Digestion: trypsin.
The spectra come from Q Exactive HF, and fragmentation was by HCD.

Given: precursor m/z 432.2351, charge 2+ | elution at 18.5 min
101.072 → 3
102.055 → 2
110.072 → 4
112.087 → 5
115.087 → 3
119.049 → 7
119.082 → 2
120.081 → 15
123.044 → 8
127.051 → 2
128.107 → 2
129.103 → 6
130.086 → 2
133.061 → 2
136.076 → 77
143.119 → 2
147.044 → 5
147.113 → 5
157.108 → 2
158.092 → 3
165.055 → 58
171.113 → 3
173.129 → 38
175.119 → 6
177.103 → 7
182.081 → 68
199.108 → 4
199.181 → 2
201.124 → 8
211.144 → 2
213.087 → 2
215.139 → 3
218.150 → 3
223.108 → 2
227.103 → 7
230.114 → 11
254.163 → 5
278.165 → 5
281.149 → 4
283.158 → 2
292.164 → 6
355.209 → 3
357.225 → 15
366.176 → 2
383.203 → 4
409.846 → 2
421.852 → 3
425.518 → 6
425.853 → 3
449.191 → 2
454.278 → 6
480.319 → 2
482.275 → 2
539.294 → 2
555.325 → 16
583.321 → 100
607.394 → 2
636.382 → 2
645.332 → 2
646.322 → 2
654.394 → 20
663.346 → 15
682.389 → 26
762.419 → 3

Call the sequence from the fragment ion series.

The precursor appears at m/z 432.2351 with charge 2+; its neutral mass is 862.456 Da.

y series, read from the C-terminus, starting from water plus a proton (19.018):
y1 182.081: +163.063 = Y
y2 281.149: +99.068 = V
y? 663.346: +382.197 = a stretch of undetermined residues
y? 762.419: +99.073 = V
Last y -> MH+ (whole peptide): 101.04 = T

Starting from a proton (1.007), the b series reads from the N-terminus:
b2 201.124: +200.117 = a gap that may be L/I + S, or T + V (this step gives no order)
b3 357.225: +156.101 = R
b4 454.278: +97.053 = P
b5 583.321: +129.043 = E
b6 682.389: +99.068 = V
Subtract the last b ion from the whole peptide (MH+, less water): 163.06 = Y

The peptide matched here is TVRPEVY; its mass is calculated as 862.455 Da.

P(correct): 99%
Fragment annotation: 182.081 y1, 281.149 y2, 663.346 y5, 762.419 y6, 201.124 b2, 357.225 b3, 454.278 b4, 583.321 b5, 292.164 b5 2+, 682.389 b6, 645.332 y5-H2O, 646.322 y5-NH3, 283.158 b5-H2O 2+, 173.129 a2, 555.325 a5, 654.394 a6, 199.108 int. PE-CO, 227.103 int. PE, 254.163 int. RP, 383.203 int. RPE, 482.275 int. VRPE, 102.055 E immonium, 112.087 R-NH3 immonium, 136.076 Y immonium